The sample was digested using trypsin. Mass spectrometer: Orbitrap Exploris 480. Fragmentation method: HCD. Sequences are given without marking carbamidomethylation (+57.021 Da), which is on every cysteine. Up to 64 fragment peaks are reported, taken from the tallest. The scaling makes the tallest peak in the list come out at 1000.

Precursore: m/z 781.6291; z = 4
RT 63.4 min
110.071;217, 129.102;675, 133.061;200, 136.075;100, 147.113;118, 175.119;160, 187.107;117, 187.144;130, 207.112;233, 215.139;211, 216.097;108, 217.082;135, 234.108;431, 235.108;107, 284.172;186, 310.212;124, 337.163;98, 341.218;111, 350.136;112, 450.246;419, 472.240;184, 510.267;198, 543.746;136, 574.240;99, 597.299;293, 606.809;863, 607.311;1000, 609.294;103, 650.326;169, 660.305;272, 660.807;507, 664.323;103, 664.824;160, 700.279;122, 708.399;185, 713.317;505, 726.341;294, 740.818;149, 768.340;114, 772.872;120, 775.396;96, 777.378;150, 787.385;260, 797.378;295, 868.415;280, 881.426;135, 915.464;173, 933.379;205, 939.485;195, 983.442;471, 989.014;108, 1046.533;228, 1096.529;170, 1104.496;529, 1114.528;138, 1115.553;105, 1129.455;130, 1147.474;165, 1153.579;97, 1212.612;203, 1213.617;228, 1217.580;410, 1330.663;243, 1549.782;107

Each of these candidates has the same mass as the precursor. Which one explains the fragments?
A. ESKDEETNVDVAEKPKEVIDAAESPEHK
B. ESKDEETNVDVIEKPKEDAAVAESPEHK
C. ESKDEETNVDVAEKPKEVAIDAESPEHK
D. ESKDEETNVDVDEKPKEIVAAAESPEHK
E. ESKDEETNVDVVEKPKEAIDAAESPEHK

Result: A, ESKDEETNVDVAEKPKEVIDAAESPEHK. The counts of b and y ions that match are 19 for A, 15 for B, 17 for C, 15 for D and 17 for E.

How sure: 0.99
Assignments: y1-18 129.10, y9 983.44, y7 797.38, y6 726.34, y5 597.30, y8 868.42, y3^2 207.11, y19^2 1046.53, imm. H 110.07, b8 933.38, y4 510.27, y17^2 939.49, y2 284.17, y10 1096.53, b10 1147.47, parent-17^4 777.38, b2 217.08, b10-18 1129.46, b6-18 700.28, y1 147.11, y18^2 989.01, y14 1549.78, b10^2 574.24, y14^2 775.40